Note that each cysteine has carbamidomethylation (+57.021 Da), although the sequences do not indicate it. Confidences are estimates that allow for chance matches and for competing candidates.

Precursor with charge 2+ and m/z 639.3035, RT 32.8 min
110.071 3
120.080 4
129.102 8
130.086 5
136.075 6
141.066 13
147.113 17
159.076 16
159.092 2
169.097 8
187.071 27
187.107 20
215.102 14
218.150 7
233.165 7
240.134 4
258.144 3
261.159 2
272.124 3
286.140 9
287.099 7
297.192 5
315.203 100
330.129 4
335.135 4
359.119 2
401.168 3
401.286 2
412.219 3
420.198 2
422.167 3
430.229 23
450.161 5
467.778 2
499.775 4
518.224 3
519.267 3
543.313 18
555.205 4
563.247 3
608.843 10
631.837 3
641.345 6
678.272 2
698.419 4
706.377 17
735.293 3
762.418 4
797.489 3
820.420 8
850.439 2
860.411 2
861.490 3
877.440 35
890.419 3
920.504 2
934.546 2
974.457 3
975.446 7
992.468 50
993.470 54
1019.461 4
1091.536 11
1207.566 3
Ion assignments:
* 147.113 = y1 +K
* 218.150 = y2 +A
* 315.203 = y3 +P
* 430.229 = y4 +D
* 543.313 = y5 +L
* 706.377 = y6 +Y
* 820.420 = y7 +N
* 877.440 = y8 +G
* 992.468 = y9 +D
* 1091.536 = y10 +V
* 187.071 = b2 +AD
* 286.140 = b3 +V
* 401.168 = b4 +D
* 735.293 = b7 +GNY
* 129.102 = y1-H2O
* 130.086 = y1-NH3
* 297.192 = y3-H2O
* 412.219 = y4-H2O
* 860.411 = y8-NH3
* 974.457 = y9-H2O
* 975.446 = y9-NH3
* 555.205 = b6-NH3
* 159.076 = a2
* 258.144 = a3
* 169.097 = int PA
* 187.107 = int DV-CO
* 215.102 = int DV
* 272.124 = int VDG
* 287.099 = int DGN
* 330.129 = int DVD
* 335.135 = int GNY
* 450.161 = int DGNY
* 136.075 = imm Y
* 993.470 = y9 isotope
Proposed peptides:
- ADVDGNYLDPAK (almost certain, 99%)
Modifications: none
Chemical formula: C55H84N14O21
Calculated mass: 1276.5935 Da
Share of listed intensity explained: 82%
Bonds covered: 10 of 11
Observed mass: 1276.592 Da
Specificity: one end was not made by the enzyme
Order not fixed by the main ion series: A1-D2

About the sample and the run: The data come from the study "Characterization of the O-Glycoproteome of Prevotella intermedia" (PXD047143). In terms of species, the sample is from Prevotella intermedia ATCC 25611 = DSM 20706. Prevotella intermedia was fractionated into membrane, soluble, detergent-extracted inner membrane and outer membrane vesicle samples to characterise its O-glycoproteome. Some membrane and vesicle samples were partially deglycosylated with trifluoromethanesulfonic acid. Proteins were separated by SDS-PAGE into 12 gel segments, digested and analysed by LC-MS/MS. Conditions of this sample: strain: ATCC 25611. The protein sample was treated with trypsin for digestion. MS instrument: Orbitrap Fusion Lumos.